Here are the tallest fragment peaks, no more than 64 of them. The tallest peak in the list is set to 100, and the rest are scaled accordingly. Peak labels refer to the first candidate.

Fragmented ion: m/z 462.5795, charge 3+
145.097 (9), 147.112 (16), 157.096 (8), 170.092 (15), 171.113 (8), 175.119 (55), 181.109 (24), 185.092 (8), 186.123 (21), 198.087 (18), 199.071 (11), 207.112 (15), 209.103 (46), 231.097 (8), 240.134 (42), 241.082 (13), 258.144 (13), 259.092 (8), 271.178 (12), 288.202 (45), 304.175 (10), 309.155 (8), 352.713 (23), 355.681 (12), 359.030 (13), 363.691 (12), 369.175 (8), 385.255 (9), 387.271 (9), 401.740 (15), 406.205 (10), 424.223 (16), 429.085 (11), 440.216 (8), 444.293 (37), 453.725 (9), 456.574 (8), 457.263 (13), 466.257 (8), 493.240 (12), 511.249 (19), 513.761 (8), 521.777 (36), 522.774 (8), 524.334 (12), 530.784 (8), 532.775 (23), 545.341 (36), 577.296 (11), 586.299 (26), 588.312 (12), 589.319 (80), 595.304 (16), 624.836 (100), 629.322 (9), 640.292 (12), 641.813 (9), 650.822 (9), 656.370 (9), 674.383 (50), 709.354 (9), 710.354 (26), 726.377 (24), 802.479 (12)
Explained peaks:
y(1): 175.12
y(4)²⁺: 271.18
y(5)²⁺: 352.71
y(9)²⁺: 532.78
y(10)²⁺: 589.32
y(11)²⁺: 624.84
b(2): 209.10
y(4)-NH3: 524.33
b(3)-H2O: 304.18
a(2): 181.11
parent-H2O³⁺: 456.57
Shortlist:
1. HALGSSEYPIRR - confident
Modified residues: none; Precursor error: -3.2 ppm; Matched intensity: 32%; Cleavages seen: 6 of 11; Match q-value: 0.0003; Precursor neutral mass: 1384.717 Da; Order taken from the database: G4-E7, P9-R11
Another precursor seems to contribute: EKPSSEEEEKETGVLR/4 at m/z 462.48, with b(2) 258.14, y(2) 288.20, y(3) 387.27, y(4) 444.29, y(5) 545.34, y(6) 674.38, y(7) 802.48

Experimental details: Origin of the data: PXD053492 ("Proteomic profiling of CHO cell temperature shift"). The sample analysed here came from Cricetulus griseus. The sample: strain: CHO-K1 (monoclonal antibody producing); material: cells; medium: SFM-II; treatment: 37 °C (no shift). Digestion: trypsin. Acquisition: HCD on Orbitrap Eclipse.